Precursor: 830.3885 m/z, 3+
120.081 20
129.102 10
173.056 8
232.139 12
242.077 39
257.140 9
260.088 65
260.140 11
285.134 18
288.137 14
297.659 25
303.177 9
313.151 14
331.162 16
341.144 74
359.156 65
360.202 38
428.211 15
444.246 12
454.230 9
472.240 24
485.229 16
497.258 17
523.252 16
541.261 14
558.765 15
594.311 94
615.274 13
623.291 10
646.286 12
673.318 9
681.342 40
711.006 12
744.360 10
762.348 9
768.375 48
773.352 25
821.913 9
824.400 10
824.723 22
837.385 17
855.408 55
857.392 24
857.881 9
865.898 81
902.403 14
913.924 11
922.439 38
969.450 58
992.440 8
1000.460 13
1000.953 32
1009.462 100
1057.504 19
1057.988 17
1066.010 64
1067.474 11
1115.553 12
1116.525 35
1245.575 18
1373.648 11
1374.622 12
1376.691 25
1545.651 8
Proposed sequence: DGSVIC(+71.04)IGKGNEEFNSSSPHGAGR
Confidence in the match: 90%
Share of listed intensity explained: 76%; Bond coverage: 18 of 23; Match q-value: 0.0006; Protein's organism: Akkermansia muciniphila; Precursor neutral mass: 2488.144 Da; Residues whose order the peaks leave open: D1-G2, K9-N11, G23-R24
Identified fragments:
- 1009.462: y19++
- 594.311: y6+
- 865.898: y17++
- 341.144: b4-H2O+
- 359.156: b4+
- 260.088: b3+
- 1066.010: y20++
- 969.450: y10+
- 855.408: y9+
- 768.375: y8+
- 681.342: y7+
- 242.077: b3-H2O+
- 922.439: y18++
- 360.202: y4+
- 1116.525: y11+
- 1000.953: y19-NH3++
- 297.659: y6++
- 472.240: b5+
- 120.081: Imm-F
- 837.385: y16++
- 497.258: y5+
- 485.229: y10++
- 331.162: a4+
- 428.211: y9++
- 558.765: y11++
- 288.137: internal IC(+71.04)
- 1000.460: y19-H2O++
- 232.139: y2+
- 1115.553: b11+
- 646.286: b6+
- 444.246: a5+
- 913.924: y18-NH3++
- 1373.648: b13+
- 454.230: b5-H2O+
- 303.177: y3+
- 173.056: b2+

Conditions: The sample analysed here came from Akkermansia muciniphila ATCC BAA-835. The sample: strain: MucT (ATCC BAA-835); material: cells; medium: basal medium; treatment: vehicle control; time: 12 h. The proteins underwent trypsin digestion. Instrument = Orbitrap Exploris 480; fragmentation = HCD.